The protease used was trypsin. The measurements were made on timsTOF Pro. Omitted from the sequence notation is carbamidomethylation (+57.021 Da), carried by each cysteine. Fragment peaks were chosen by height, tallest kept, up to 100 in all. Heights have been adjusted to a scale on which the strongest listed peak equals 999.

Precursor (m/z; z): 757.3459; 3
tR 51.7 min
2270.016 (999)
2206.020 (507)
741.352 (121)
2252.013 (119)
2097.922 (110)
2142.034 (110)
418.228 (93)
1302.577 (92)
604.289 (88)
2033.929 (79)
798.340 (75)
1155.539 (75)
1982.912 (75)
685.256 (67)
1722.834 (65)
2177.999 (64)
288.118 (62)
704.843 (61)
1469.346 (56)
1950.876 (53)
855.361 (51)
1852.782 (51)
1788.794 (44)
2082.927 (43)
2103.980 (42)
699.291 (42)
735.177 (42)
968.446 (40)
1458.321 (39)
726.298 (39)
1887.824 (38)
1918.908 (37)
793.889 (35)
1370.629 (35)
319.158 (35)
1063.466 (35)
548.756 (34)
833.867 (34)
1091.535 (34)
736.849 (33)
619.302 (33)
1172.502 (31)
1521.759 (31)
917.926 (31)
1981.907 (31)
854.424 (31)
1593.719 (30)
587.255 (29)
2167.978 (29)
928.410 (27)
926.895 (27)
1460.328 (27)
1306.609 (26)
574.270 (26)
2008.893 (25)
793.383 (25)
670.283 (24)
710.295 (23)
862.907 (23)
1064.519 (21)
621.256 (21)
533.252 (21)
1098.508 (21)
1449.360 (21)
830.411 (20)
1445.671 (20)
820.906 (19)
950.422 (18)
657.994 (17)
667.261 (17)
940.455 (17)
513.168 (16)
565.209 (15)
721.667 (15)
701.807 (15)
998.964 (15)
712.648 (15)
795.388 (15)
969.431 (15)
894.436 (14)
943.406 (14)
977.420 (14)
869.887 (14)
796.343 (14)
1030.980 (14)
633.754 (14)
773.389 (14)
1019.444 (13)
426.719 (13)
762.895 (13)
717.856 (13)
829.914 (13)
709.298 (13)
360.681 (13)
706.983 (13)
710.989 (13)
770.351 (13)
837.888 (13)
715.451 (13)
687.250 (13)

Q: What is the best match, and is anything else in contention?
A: TADMEHLGIM(ox)GPM(ox)IHADVGDK (high)

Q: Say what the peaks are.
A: y3 = 319.158, y4 = 418.228, y5 = 533.252, y6 = 604.289, y7 = 741.352, y8 = 854.424, y10 = 1098.508, y11 = 1155.539, y12 = 1302.577, y14^2+ = 736.849, y15^2+ = 793.383, y16 = 1722.834, y18 = 1982.912, y19 = 2097.922, b3 = 288.118, b6 = 685.256, b7 = 798.340, b8 = 855.361, b9 = 968.446, b11 = 1172.502, b15^2+ = 833.867, b17 = 1852.782, b17^2+ = 926.895, b19 = 2008.893, y6-NH3 = 587.255, y11-CH4SO = 1091.535, y14-CH4SO^2+ = 704.843, y15-CH4SO = 1521.759, y17-NH3^2+ = 917.926, y18-CH4SO = 1918.908, y19-CH4SO = 2033.929, b9-H2O = 950.422, b17-CH4SO = 1788.794, a9 = 940.455, precursor = 2270.016, y15^2+ isotope = 793.889